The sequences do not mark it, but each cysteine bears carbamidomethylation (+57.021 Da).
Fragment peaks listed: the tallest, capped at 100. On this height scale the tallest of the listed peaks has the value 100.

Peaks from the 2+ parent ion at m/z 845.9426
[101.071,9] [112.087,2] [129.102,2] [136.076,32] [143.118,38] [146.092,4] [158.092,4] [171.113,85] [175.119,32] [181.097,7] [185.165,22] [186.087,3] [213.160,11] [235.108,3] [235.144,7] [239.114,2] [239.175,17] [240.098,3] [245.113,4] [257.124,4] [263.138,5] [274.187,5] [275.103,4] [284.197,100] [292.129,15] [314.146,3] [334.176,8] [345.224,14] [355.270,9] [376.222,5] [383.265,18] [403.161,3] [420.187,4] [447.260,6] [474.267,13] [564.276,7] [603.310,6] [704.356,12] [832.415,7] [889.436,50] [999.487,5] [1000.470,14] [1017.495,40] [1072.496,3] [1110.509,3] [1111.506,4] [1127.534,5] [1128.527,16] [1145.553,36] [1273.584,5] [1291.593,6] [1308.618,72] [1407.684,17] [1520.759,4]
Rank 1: AVLVYQQGQTEEAVR, probability 99%
Formula: C73H119N21O25 | Calculated monoisotopic mass: 1689.8686 Da | Mass error: +1.2 ppm | Explained intensity: 90% | Bonds covered: 13 of 14 | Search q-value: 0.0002 | Residues the ladder does not order: A1-V2
Peak assignments:
ion	m/z
imm Q	101.071
imm R-NH3	112.087
imm Y	136.076
a2	143.118
y1-NH3	158.092
b2	171.113
y1	175.119
internal-VL-CO	185.165
internal-QG	186.087
internal-VL	213.160
internal-VY-CO	235.144
internal-QQ	257.124
internal-VY	263.138
y2	274.187
b3	284.197
internal-YQ	292.129
internal-QQG	314.146
y3	345.224
a4	355.270
internal-LVY	376.222
b4	383.265
internal-YQQ	420.187
y4	474.267
y10-H2O++	564.276
y5	603.310
y6	704.356
y7	832.415
y8	889.436
y9-H2O	999.487
y9-NH3	1000.470
y9	1017.495
y10-H2O	1127.534
y10-NH3	1128.527
y10	1145.553
y11-NH3	1291.593
y11	1308.618
y12	1407.684
y13	1520.759

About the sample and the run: In terms of species, the sample is from Synechococcus elongatus PCC 7942 = FACHB-805. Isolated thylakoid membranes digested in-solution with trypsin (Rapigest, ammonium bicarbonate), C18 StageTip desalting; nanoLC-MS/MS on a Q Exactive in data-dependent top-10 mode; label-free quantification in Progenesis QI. enzyme=trypsin. Run on Q Exactive.